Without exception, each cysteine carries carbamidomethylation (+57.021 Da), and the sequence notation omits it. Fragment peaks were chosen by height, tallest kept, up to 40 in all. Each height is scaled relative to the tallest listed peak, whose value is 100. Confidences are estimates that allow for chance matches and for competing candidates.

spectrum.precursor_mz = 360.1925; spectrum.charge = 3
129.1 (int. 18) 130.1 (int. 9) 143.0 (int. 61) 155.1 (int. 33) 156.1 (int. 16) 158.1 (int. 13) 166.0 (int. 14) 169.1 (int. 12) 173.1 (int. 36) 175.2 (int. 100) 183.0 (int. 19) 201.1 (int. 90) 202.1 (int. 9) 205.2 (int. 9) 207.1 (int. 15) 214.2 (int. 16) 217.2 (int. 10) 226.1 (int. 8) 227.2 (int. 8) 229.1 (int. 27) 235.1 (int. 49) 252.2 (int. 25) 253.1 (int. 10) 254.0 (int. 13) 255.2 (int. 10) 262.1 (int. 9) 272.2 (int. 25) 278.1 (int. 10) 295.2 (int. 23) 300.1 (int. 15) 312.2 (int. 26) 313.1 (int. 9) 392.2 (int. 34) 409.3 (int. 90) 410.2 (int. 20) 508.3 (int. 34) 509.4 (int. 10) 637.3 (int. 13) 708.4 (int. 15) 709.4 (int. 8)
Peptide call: VEAAAEVPHR [0.99]
Modifications: none
Elemental formula: C46H75N15O15
Calculated mass: 1077.5567 Da
Precursor mass error: -1.0 ppm
Cleavages seen: 8 of 9
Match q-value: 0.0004
Measured neutral mass: 1077.556 Da
Residues whose order the peaks leave open: V1-E2
Matched peaks: 175.2 -> y1, 312.2 -> y2, 409.3 -> y3, 205.2 -> y3++, 508.3 -> y4, 637.3 -> y5, 708.4 -> y6, 229.1 -> b2, 300.1 -> b3, 158.1 -> y1-NH3, 295.2 -> y2-NH3, 392.2 -> y3-NH3, 201.1 -> a2, 272.2 -> a3, 410.2 -> y3 M+1, 509.4 -> y4 M+1, 709.4 -> y6 M+1

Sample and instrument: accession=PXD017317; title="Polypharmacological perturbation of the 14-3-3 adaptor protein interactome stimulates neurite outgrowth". Origin (species): Rattus norvegicus. Experimental condition: material: cortical neuron lysate; time: 7 days in vitro; extract: GST-14-3-3 epsilon pull-down. The digest was prepared with trypsin. The instrument used was Orbitrap Fusion. Fragment m/z values are accurate only to about 0.5.